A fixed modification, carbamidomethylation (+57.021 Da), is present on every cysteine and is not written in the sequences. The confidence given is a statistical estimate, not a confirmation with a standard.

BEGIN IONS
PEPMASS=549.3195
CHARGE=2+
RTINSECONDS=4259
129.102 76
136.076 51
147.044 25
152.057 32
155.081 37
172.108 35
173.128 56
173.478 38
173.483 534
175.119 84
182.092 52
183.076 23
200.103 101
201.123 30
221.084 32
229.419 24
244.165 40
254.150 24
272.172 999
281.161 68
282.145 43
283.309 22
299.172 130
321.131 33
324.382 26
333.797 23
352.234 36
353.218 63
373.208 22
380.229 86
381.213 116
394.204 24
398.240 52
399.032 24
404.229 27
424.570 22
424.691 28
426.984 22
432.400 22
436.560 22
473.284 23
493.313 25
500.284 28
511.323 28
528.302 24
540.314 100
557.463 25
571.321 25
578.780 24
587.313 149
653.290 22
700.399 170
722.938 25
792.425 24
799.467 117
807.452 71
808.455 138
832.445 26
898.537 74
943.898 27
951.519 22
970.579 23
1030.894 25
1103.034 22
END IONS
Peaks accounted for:
175.12 → y1
272.17 → y2
500.28 → y4
587.31 → y5
700.40 → y6
799.47 → y7
898.54 → y8
200.10 → b2
299.17 → b3
398.24 → b4
511.32 → b5
182.09 → b2-H2O
183.08 → b2-NH3
281.16 → b3-H2O
282.15 → b3-NH3
380.23 → b4-H2O
381.21 → b4-NH3
493.31 → b5-H2O
808.46 → b8-H2O
172.11 → a2
540.31 → p-H2O^2+
173.13 → internal IS-CO
201.12 → internal IS
Top hit: QAVVISIDPR, 99%
Modifications: none
Chemical formula: C48H84N14O15
Mass error: +0.4 ppm
Explained intensity: 61%
Cleavages seen: 7 of 9
From protein: Uncharacterized protein (CHLRE_11g481500v5, A0A2K3D8R8)
Protein positions: 331-340
Observed mass: 1096.624 Da
Stretches of unproven order: Q1-A2, I7-D8

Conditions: Sample from Chlamydomonas reinhardtii. The sample: material: soluble secretome of mating gametes; extract: SDS-PAGE gel slice, tryptic digest. Protein digestion was performed with trypsin. Fragmentation by HCD; spectra measured on Orbitrap Fusion.